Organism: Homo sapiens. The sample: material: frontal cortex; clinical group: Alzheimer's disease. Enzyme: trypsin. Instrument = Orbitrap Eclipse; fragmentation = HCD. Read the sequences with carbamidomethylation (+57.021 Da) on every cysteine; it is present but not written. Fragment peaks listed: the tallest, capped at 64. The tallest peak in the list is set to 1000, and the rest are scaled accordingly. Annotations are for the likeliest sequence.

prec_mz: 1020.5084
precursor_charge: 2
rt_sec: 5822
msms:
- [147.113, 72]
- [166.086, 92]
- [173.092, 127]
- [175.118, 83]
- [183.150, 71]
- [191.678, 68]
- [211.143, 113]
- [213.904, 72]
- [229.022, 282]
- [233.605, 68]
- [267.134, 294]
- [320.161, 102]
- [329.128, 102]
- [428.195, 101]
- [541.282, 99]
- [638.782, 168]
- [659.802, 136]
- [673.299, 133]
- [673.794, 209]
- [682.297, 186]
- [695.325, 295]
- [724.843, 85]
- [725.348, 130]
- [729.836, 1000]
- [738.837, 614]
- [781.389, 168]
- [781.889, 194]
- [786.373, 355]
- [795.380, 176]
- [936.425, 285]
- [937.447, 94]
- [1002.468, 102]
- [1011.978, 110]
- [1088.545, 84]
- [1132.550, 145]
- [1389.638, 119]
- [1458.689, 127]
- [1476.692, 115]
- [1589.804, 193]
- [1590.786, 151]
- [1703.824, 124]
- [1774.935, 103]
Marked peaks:
166.09	y1
267.13	y2
211.14	b2
541.28	b5
936.43	b8
1132.55	b10
659.80	b12 2+
1389.64	b13
695.33	b13 2+
1476.69	b14
738.84	b14 2+
795.38	b15 2+
320.16	y3-H2O
1458.69	b14-H2O
729.84	b14-H2O 2+
786.37	b15-H2O 2+
183.15	a2
1011.98	parent-NH3 2+
173.09	internal AT
329.13	internal PCA
428.20	internal PCAV
Match: LPCAVEEHPVGEASILATF (0.99)
Mods: only the fixed ones
Formula: C91H142N22O29S
Theoretical neutral mass: 2039.0034 Da
Mass error: -0.6 ppm
Intensity explained: 62%
Cleavages seen: 10 of 18
Source protein: Translation initiation factor IF-2, mitochondrial (MTIF2, P46199)
Species: Homo sapiens
Precursor neutral mass: 2039.002 Da
Peptide ends: one end was not made by the enzyme